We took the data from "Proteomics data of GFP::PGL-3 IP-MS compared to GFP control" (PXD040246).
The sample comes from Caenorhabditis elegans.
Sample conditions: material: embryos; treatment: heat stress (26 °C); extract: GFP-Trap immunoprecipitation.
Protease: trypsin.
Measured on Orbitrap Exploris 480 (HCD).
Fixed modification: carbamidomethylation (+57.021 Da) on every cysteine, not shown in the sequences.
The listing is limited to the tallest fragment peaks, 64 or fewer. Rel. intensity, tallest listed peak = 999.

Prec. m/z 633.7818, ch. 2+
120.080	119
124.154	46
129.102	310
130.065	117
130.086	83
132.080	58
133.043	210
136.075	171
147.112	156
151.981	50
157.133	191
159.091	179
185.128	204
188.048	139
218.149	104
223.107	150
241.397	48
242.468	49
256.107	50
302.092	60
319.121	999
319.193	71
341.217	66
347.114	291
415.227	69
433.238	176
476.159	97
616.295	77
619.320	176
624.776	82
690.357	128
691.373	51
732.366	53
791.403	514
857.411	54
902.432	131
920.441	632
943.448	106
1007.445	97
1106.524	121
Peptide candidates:
1. CWETAWNTAK | 0.99
Modified residues: only the fixed ones; Precursor error: -0.7 ppm; Cleavages seen: 9 of 9; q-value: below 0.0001; Protein match: Nulp1-pending protein (CELE_K07A12.1, P90919); Organism: Caenorhabditis elegans
Peak identities:
129.102: y1-H2O
130.086: y1-NH3
133.043: a1
147.112: y1
159.091: immonium W
218.149: y2
319.121: a2
319.193: y3
347.114: b2
415.227: y4-H2O
433.238: y4
476.159: b3
619.320: y5
624.776: parent-H2O²⁺
690.357: y6
791.403: y7
902.432: y8-H2O
920.441: y8
1106.524: y9